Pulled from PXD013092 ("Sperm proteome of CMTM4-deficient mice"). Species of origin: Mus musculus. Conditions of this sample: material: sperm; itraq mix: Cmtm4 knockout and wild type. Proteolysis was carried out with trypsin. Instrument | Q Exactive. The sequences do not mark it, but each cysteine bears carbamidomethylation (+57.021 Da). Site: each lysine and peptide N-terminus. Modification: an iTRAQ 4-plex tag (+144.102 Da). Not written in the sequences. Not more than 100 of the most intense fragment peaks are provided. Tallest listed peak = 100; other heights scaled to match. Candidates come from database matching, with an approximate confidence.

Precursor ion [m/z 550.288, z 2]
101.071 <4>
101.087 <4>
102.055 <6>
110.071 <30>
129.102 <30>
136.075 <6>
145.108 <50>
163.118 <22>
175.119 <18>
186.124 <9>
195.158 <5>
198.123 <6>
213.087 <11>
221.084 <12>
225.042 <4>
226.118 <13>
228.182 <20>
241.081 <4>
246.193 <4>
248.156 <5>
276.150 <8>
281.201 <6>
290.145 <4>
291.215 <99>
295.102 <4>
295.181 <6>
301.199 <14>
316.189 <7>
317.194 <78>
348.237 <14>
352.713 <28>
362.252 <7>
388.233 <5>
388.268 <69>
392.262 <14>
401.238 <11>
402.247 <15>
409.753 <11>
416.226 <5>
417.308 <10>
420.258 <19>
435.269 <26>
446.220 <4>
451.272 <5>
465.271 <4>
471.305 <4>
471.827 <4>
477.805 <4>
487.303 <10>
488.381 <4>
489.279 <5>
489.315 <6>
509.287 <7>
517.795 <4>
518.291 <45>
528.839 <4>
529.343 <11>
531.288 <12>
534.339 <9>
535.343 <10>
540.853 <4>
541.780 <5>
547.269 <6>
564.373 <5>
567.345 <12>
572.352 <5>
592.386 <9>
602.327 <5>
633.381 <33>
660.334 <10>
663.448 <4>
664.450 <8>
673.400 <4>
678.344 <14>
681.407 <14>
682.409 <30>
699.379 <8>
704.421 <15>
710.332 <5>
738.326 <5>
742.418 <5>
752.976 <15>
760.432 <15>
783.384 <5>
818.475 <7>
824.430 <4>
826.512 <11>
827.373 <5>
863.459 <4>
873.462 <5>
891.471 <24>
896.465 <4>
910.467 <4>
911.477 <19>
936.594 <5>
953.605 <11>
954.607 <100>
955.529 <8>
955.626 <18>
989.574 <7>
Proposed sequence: MSTM[Oxidation]TPK (95%)
Molecular formula: C40[13C]6H82N10[15N]2O14S2; Monoisotopic mass: 1098.5657 Da; Share of listed intensity explained: 24%; Bond coverage: 4 of 6; Observed mass: 1098.561 Da; Stretches of unproven order: S2-M4
What each peak is:
* 145.108 = intact tag
* 248.156 = a1
* 276.150 = b1
* 291.215 = y1
* 388.268 = y2
* 446.220 = b3-H2O
* 471.305 = y3-H2O
* 489.315 = y3
* 518.291 = precursor-CH4SO++
* 541.780 = precursor-NH3++
* 547.269 = b4-CH4SO
* 572.352 = y4-CH4SO
* 673.400 = y5-CH4SO
* 760.432 = y6-CH4SO
* 824.430 = y6